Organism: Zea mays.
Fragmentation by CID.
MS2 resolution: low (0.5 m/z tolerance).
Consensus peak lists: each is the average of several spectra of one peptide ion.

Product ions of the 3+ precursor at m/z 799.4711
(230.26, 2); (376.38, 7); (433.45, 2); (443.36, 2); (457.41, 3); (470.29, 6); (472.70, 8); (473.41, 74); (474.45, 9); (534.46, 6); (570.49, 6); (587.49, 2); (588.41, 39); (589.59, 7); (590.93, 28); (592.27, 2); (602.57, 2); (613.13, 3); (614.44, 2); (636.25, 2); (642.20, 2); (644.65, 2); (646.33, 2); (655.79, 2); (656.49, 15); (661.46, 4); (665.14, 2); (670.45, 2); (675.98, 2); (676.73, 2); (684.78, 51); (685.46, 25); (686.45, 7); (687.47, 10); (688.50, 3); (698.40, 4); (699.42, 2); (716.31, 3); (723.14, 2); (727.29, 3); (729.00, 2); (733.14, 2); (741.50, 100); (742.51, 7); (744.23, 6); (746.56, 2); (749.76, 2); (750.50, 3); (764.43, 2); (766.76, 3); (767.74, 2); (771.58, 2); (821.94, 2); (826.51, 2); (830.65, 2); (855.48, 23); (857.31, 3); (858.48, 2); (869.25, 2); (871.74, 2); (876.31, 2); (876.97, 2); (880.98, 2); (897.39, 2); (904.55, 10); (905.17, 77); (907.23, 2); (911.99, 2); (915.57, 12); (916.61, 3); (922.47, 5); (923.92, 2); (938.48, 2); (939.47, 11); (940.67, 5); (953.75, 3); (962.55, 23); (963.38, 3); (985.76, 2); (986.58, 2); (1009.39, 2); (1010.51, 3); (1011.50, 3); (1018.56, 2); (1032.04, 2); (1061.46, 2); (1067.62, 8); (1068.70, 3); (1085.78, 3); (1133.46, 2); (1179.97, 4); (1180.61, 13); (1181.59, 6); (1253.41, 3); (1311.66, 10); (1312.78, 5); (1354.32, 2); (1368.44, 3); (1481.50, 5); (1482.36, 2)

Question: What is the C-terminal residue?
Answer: Residue: lysine (K).

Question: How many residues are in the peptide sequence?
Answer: The peptide is 17 residues long.

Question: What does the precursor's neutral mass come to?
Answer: It is 2395.391 Da, since (m/z − 1.00728) × 3 gives that value.

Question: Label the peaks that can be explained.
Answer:
376.38,y1+
457.41,b2+
473.41,y2+
474.45,y2+ isotope
588.41,y3+
589.59,y3+ isotope
590.93,b8++
656.49,b9++ or y10-H2O++
684.78,b10++
687.47,y4+
688.50,y4+ isotope
698.40,b4+
741.50,b11++
826.51,b5+
855.48,b13++
905.17,b14++
915.57,y6+
916.61,y6+ isotope
939.47,b6+
962.55,b15++
1067.62,b7+
1085.78,y8+
1180.61,b8+
1181.59,b8+ isotope
1311.66,b9+

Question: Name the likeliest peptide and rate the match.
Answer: [TMT6plex]-NILQQLQIMGIIDVDPK[TMT6plex], 0.99